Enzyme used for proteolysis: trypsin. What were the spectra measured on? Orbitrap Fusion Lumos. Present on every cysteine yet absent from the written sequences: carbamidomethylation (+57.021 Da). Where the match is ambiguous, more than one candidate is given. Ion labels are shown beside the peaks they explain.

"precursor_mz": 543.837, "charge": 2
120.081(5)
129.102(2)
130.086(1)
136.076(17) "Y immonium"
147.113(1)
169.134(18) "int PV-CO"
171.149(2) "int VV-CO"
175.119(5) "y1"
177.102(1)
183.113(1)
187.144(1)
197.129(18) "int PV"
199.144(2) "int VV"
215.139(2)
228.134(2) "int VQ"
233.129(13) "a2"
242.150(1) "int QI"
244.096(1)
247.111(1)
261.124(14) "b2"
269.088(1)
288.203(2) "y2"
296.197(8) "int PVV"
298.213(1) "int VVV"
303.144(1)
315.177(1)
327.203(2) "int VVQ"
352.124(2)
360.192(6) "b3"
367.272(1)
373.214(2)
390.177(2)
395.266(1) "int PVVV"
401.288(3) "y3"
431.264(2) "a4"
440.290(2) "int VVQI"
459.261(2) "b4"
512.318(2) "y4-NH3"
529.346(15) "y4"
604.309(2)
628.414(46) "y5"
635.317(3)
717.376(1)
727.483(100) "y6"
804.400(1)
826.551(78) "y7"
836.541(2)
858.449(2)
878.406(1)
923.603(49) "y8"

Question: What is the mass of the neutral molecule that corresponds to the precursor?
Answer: 1085.659 Da, where the mass equals 2 times (m/z − 1.00728).

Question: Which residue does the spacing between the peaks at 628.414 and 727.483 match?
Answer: Difference 99.069, in line with valine (V) (residue mass 99.068).

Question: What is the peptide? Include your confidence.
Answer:
  YPVVVQILR, near certain

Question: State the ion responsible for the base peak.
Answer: Identity of m/z 727.483: y6 - the last 6 residues (VVQILR), charge 1+.

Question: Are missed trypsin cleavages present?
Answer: No site was missed.